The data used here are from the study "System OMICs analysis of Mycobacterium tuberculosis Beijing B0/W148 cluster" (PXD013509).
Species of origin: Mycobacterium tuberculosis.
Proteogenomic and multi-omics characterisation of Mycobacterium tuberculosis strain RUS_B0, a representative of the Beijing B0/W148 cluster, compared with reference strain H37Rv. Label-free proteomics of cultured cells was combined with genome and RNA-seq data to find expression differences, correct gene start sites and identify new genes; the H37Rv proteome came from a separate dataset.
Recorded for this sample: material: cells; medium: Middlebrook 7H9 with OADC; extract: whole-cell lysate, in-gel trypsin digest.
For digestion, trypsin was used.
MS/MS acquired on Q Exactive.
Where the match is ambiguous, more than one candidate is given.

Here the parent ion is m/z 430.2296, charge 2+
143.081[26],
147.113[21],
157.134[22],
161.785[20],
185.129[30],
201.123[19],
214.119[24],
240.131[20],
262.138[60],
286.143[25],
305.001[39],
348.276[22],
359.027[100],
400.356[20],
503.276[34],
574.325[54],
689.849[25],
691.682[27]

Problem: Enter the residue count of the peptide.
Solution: It has 9 residues.

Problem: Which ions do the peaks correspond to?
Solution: 147.11 is y_1, 214.12 is internal AAA, 262.14 is y_2, 286.14 is b_3, 503.28 is y_5, 574.33 is y_6

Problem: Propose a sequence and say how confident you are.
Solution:
- GDLAAAVDK (confident)

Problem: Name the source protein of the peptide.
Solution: Malate synthase G (glcB, P9WK17), residues 297 to 305.

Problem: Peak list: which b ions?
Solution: b3.

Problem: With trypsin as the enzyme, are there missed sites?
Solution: None were missed.

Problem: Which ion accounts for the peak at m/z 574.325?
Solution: The signal at m/z 574.325 is annotated y_6: the last 6 residues (AAAVDK), charge 1+.